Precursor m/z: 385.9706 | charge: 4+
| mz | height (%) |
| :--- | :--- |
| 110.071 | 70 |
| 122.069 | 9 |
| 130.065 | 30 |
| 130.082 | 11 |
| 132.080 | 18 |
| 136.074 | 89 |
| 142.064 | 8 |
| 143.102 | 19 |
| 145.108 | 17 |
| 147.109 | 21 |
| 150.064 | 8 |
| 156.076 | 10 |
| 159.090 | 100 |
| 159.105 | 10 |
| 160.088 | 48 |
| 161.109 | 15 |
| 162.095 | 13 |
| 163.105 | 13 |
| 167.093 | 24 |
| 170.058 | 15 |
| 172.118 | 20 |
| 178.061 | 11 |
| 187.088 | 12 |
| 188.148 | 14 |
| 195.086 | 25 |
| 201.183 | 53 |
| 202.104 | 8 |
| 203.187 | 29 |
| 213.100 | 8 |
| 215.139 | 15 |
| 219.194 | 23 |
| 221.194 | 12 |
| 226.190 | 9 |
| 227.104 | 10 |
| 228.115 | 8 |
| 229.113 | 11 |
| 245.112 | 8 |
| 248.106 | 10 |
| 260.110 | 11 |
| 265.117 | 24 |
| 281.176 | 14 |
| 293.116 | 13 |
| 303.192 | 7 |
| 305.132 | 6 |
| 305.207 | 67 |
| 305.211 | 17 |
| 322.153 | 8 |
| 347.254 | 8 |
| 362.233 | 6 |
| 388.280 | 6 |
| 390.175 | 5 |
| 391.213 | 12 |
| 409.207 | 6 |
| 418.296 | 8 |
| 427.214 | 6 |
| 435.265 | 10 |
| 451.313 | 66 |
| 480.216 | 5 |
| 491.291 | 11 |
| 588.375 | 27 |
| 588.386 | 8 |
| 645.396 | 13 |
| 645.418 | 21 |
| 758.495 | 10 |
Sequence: (+304.21)-WYELGHK(+304.21) (high, 98%)
PTMs: an iTRAQ 8-plex tag on the N-terminus and an iTRAQ 8-plex tag on K7 | Calculated mass: 1539.8659 Da | Precursor error: -8.2 ppm | Share of listed intensity explained: 33% | Bonds covered: 4 of 6 | Protein: Aspartyl/asparaginyl beta-hydroxylase (Asph, Q8BSY0) | Position in protein: 529-535 | Taxon: Mus musculus | Neutral mass: 1539.853 Da | Order not fixed by the main ion series: Y2-L4
Identified fragments:
110.071 immonium H
136.074 immonium Y
159.090 immonium W
305.211 tag ion
435.265 y5-H2O++
451.313 y1
491.291 b1
588.375 y2
645.396 y3

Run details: Organism of origin: Mus musculus. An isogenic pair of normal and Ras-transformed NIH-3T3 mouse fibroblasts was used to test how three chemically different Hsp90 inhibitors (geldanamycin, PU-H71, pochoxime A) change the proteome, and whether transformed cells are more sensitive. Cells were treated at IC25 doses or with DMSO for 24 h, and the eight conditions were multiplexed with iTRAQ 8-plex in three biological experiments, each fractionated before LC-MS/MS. The sample: material: cultured fibroblast cells; time: 24 h treatment; medium: DMEM with 10% fetal bovine serum; mixed in run: normal NIH-3T3 and Ras-transformed NIH-3T3 cells treated with vehicle (DMSO), geldanamycin, PU-H71 or pochoxime A. Peptides were generated by digestion with trypsin. Analysis was carried out on TripleTOF 5600.